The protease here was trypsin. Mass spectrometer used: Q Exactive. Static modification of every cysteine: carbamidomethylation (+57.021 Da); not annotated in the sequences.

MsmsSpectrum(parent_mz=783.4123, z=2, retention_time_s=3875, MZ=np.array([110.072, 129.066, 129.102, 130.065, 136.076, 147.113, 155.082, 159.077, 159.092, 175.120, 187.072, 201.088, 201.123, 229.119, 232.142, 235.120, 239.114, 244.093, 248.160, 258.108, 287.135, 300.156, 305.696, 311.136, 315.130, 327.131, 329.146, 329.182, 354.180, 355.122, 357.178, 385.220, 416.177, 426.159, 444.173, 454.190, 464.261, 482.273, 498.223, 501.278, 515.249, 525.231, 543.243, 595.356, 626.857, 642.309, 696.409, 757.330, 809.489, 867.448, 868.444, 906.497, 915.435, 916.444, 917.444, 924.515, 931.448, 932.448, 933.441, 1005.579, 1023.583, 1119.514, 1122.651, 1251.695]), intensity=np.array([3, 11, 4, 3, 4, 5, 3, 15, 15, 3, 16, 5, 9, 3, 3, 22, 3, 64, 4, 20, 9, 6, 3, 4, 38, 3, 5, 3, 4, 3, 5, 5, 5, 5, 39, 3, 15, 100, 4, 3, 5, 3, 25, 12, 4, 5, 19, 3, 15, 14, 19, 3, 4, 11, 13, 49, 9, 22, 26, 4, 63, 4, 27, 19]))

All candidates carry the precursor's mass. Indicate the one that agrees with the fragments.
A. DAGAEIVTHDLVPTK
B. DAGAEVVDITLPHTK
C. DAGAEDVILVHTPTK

B, peptide DAGAEVVDITLPHTK.

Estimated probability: 99%
Peak identities: 482.273 = y4; 244.093 = b3; 1023.583 = y9; 924.515 = y8; 444.173 = b5; 315.130 = b4; 1122.651 = y10; 543.243 = b6; 235.120 = internal PH; 258.108 = internal GAE; 696.409 = y6; 1251.695 = y11; 187.072 = b2; 464.261 = y4-H2O; 809.489 = y7; 159.077 = a2; 595.356 = y5; 129.066 = internal AG; 287.135 = a4; 201.123 = internal EV-CO; 300.156 = internal AEV; 515.249 = a6; 642.309 = b7; 147.113 = y1; 357.178 = internal GAEV; 385.220 = y3; 201.088 = internal AE; 426.159 = b5-H2O; 329.146 = internal AGAE; 416.177 = a5; 248.160 = y2; 1005.579 = y9-H2O; 129.102 = y1-H2O; 229.119 = internal EV; 906.497 = y8-H2O; 525.231 = b6-H2O; 757.330 = b8; 239.114 = internal HT; 110.072 = Imm-H